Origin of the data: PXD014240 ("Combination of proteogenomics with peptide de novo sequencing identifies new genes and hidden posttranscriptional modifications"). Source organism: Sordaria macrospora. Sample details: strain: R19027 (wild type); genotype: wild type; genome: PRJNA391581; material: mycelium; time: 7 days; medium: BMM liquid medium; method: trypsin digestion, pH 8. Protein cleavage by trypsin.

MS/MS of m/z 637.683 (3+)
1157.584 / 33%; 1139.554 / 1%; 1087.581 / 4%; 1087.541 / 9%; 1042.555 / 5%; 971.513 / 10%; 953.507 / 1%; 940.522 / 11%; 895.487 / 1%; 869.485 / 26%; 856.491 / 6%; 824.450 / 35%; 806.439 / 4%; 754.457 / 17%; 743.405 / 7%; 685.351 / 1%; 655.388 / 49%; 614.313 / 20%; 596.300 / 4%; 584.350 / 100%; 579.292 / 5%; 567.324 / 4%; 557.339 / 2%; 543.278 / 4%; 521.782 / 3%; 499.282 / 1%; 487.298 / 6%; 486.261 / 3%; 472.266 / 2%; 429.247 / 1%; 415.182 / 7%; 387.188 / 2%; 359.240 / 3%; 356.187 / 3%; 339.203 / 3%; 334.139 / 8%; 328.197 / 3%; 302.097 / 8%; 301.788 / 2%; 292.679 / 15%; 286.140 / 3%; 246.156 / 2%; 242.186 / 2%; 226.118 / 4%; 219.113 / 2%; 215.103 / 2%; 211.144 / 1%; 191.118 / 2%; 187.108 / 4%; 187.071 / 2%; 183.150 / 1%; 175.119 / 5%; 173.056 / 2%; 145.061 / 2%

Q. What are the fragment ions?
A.
- y1, 175.119
- y2, 246.156
- y3, 359.240
- y4, 487.298
- y5, 584.350
- y5 2+, 292.679
- y6, 655.388
- y6 2+, 328.197
- y7, 754.457
- y8, 869.485
- y9, 940.522
- y10, 1087.581
- b2, 173.056
- b3, 302.097
- b4, 415.182
- b5, 543.278
- b6, 614.313
- b7 2+, 356.187
- b8, 824.450
- b9, 971.513
- b9 2+, 486.261
- b10, 1042.555
- b10 2+, 521.782
- b11, 1157.584
- b11 2+, 579.292
- y5-NH3, 567.324
- b6-H2O, 596.300
- b8-H2O, 806.439
- b9-H2O, 953.507
- a2, 145.061
- a4, 387.188
- internal PL-CO, 183.150
- internal GE, 187.071
- internal DV-CO, 187.108
- internal FA-CO, 191.118
- internal PL, 211.144
- internal DV, 215.103
- internal FA, 219.113
- internal PQ, 226.118
- internal LK, 242.186
- internal ADV, 286.140
- internal FAD, 334.139
- internal PQL, 339.203
- internal APLF, 429.247

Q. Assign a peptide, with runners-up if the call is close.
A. N(+0.98)GELKAPLFADVAPQLAR - 0.99

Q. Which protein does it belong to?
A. Enolase-phosphatase E1 (UTR4, A0A8S8ZP40), residues 95 to 112.

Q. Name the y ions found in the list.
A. y1, y2, y3, y4, y5, y6, y7, y8, y9 and y10.

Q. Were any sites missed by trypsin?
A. Missed cleavage count: 1; located after K5.

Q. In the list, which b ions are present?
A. b2, b3, b4, b5, b6, b7, b8, b9, b10 and b11.